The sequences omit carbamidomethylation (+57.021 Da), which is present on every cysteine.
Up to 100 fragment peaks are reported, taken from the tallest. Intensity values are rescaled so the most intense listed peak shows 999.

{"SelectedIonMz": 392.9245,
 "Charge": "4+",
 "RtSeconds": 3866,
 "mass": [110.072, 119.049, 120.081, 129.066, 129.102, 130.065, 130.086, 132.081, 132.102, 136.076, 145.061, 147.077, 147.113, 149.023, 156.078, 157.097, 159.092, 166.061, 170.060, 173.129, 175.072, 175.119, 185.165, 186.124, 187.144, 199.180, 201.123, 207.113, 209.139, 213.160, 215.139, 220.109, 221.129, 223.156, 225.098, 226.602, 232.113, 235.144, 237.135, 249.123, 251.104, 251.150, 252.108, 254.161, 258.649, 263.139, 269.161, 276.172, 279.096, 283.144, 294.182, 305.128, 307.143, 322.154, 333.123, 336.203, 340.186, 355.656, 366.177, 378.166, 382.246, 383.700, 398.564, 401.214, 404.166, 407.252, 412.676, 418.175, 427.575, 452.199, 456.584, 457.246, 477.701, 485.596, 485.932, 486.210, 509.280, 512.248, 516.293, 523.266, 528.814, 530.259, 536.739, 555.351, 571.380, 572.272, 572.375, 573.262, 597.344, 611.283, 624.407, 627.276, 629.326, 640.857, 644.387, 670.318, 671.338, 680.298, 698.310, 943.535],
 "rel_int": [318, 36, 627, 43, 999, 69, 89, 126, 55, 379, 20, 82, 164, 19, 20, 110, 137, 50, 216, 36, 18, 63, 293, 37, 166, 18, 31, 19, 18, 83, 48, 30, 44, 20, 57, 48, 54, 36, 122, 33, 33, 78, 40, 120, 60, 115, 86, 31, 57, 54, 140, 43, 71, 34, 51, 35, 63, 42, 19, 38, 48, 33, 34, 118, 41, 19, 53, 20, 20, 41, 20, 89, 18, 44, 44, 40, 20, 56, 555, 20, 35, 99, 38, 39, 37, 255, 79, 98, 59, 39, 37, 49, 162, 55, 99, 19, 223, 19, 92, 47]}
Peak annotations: 147.113: y1+ +K, 307.143: y2+ +C, 355.656: y5++ +HHE, 412.676: y6++ +N, 486.210: y7++ +F, 536.739: y8++ +T, 129.102: y1-H2O+, 130.086: y1-NH3+, 418.175: y3-H2O+, 404.166: y6-NH3++, 477.701: y7-NH3++, 322.154: a2+, 110.072: imm(H), 120.081: imm(F), 136.076: imm(Y), 159.092: imm(W)
Ranked matches:
1) WYFTFNHHECK | near certain
Modified residues: only the fixed ones | Elemental formula: C74H93N19O18S | Theoretical neutral mass: 1567.6667 Da | Precursor mass error: +1.4 ppm | Share of listed intensity explained: 34% | Bond coverage: 6 of 10 | Organism: Nematostella vectensis | Observed mass: 1567.669 Da

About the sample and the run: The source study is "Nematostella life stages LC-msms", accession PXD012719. The sample was prepared from Nematostella vectensis. Enzyme used for proteolysis: trypsin. Recorded with HCD fragmentation (instrument: Q Exactive).